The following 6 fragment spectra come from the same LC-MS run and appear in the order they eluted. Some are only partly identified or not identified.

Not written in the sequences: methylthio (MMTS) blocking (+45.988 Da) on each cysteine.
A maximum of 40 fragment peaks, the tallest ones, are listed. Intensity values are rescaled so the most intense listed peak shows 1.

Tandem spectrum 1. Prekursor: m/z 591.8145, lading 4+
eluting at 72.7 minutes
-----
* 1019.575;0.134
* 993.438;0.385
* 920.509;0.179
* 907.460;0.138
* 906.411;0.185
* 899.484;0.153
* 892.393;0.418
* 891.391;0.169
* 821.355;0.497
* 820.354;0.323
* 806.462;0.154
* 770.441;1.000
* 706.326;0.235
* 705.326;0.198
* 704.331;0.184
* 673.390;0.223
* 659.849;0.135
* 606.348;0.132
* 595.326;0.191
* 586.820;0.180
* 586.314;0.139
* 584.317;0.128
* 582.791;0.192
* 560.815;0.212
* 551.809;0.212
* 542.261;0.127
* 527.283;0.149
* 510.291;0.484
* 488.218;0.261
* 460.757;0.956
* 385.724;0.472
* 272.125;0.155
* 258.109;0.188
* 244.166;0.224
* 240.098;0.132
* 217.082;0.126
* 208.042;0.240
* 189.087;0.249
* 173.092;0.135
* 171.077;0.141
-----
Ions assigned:
ion	m/z
y2 +PK	244.166
y7	673.390
y8 +P	770.441
y8++	385.724
y9 +E	899.484
b5	606.348
b7 +SL	806.462
b8 +N	920.509
b8++	460.757
b9 +V	1019.575
b9++	510.291
b10++ +T	560.815
b10-H2O++	551.809
b11-H2O++	595.326
b12-H2O++	659.849
internal TS-H2O	171.077
internal AT	173.092
internal TS	189.087
internal SE	217.082
internal EQ-H2O	240.098
internal EQ	258.109
internal PSAVAT	527.283
Possible sequences:
1) RQHALSLNVTSEQEPSAVATPK isolated at M+1 (confidence 90%)

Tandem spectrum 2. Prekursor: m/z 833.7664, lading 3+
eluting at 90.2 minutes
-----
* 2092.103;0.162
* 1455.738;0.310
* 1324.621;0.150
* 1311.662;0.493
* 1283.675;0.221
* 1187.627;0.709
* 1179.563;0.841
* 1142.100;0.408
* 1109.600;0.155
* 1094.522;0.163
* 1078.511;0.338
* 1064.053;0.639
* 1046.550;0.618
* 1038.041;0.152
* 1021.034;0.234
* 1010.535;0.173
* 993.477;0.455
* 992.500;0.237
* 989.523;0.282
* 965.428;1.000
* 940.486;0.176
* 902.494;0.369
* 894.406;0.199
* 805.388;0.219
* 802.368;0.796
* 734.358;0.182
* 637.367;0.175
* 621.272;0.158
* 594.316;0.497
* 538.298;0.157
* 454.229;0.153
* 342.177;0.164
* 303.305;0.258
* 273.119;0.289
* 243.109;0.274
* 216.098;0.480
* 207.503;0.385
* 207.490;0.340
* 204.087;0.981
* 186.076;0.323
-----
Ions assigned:
ion	m/z
y9	902.494
y10 +S	989.523
y12 +PT	1187.627
y12++	594.316
y22++	1064.053
y24++ +GV	1142.100
b2 +NT	216.098
b3 +G	273.119
b14	1311.662
y13-NH3	1283.675
Possible sequences:
1) NTGVSSASRPSPGIPTSPSNLSSGLK isolated at M+1 (confidence 60%)
2) none of these (confidence 40%)

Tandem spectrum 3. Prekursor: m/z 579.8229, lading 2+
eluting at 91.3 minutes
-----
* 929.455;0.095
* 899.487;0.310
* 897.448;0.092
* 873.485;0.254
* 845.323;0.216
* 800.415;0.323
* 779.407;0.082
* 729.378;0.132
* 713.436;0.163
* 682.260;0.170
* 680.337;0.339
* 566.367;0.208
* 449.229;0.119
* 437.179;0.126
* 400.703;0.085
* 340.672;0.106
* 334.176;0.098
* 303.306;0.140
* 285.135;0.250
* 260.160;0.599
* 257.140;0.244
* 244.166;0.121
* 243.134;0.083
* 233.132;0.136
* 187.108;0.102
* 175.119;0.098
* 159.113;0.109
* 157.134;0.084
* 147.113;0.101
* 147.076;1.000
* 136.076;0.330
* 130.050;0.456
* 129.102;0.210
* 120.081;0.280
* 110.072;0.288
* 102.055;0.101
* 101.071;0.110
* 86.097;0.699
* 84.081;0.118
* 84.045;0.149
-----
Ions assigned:
ion	m/z
y1 +Q	147.076
y2 +L	260.160
b7	729.378
b8 +A	800.415
b9 +V	899.487
y1-NH3	130.050
y2-NH3	243.134
Imm-E-H2O	84.045
Imm-K-NH3	84.081
Imm-L/I	86.097
Imm-Q	101.071
Imm-E	102.055
Possible sequences:
1) SKVDEAVAVLQ (confidence 80%)
2) none of these (confidence 20%)

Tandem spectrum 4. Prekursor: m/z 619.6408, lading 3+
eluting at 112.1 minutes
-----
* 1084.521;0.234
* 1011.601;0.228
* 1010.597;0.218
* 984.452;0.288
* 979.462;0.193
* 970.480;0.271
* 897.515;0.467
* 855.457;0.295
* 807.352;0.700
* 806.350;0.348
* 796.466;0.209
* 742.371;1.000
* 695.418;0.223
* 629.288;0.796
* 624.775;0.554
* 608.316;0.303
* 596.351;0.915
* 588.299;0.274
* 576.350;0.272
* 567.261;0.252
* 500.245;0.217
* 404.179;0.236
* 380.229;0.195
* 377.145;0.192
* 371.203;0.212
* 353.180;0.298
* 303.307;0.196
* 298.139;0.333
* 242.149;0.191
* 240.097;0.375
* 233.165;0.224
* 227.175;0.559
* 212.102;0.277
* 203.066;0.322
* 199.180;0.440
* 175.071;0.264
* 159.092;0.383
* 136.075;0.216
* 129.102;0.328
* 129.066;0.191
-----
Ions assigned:
ion	m/z
y3 +HSK	371.203
y4 +E	500.245
y5 +E	629.288
y6 +I	742.371
y7 +L	855.457
y8 +D	970.480
y9 +N	1084.521
y1-H2O	129.102
b2-NH3	240.097
b3-NH3	353.180
b6-H2O	608.316
b9-H2O	984.452
internal FND	377.145
Possible sequences:
1) QQLQGAFNDLIEEHSK (confidence 90%)

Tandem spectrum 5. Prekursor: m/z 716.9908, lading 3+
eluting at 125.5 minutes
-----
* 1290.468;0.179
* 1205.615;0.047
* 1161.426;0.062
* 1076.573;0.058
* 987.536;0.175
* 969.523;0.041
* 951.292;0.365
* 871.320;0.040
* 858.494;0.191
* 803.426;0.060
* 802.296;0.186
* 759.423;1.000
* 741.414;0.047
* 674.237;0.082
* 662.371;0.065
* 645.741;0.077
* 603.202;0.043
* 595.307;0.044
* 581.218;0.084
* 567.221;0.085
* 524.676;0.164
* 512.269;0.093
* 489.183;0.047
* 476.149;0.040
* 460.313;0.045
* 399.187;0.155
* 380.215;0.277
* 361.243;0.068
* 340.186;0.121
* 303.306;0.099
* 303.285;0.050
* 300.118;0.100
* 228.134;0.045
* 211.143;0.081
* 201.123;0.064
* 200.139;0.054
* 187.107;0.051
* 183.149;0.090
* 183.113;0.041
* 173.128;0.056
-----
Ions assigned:
ion	m/z
y3 +LTK	361.243
y4 +V	460.313
y6 +SD	662.371
y7 +P	759.423
y7++	380.215
y8 +V	858.494
y9 +E	987.536
b5	603.202
b6 +A	674.237
b7 +Q	802.296
b8 +C	951.292
b8++	476.149
b9++ +P	524.676
b10 +L	1161.426
b10++	581.218
b11 +E	1290.468
b11++	645.741
y7-H2O	741.414
y9-H2O	969.523
internal PL-CO	183.149
internal PL	211.143
internal PSD	300.118
internal PLE	340.186
internal VPSD	399.187
internal CPLE	489.183
internal PSDVL	512.269
Possible sequences:
1) TSCQHAQCPLEVPSDVLTK isolated at M+1 (confidence 99%)

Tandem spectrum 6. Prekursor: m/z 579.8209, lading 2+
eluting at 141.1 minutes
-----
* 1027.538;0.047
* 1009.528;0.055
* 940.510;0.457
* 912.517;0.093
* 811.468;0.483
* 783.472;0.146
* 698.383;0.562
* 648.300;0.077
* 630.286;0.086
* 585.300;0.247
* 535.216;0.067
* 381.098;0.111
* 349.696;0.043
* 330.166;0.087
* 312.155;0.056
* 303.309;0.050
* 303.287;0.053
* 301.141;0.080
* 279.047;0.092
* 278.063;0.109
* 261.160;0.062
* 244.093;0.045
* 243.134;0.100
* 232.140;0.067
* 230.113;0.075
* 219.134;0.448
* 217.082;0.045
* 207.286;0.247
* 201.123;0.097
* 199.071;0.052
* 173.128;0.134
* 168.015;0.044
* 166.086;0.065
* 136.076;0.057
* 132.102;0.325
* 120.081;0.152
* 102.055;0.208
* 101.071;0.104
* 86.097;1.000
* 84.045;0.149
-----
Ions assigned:
ion	m/z
y1 +L	132.102
y2 +S	219.134
b5	585.300
b6 +L	698.383
b6++	349.696
b7 +L	811.468
b8 +E	940.510
b9 +S	1027.538
y2-H2O	201.123
y3-H2O	330.166
b9-H2O	1009.528
a7	783.472
a8	912.517
internal ES-H2O	199.071
internal ES	217.082
internal EL	243.134
Imm-E-H2O	84.045
Imm-L/I	86.097
Imm-E	102.055
Possible sequences:
1) RAVEELLESL (confidence 99%)

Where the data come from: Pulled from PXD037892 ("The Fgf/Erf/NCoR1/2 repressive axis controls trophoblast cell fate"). This one is from Mus musculus. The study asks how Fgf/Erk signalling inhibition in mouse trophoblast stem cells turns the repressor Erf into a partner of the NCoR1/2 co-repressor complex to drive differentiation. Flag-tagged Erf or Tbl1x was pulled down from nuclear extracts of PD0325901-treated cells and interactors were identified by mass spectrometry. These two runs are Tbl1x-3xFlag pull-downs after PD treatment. Anti-FLAG M2 co-immunoprecipitation from nuclear extracts of Tbl1x-3xFlag trophoblast stem cells; on-bead trypsin/LysC digestion; nano RSLC coupled to Orbitrap Fusion Lumos or Q Exactive HF. Recorded for this sample: strain: TSGFP trophoblast stem cell line; material: trophoblast stem cells; genotype: Tbl1x-3xFlag overexpression; treatment: PD0325901; dose: 3 µM; extract: anti-FLAG co-immunoprecipitation of nuclear extract, on-bead digest; method: Q Exactive HF. Enzyme: trypsin. Precursor fragmentation: HCD.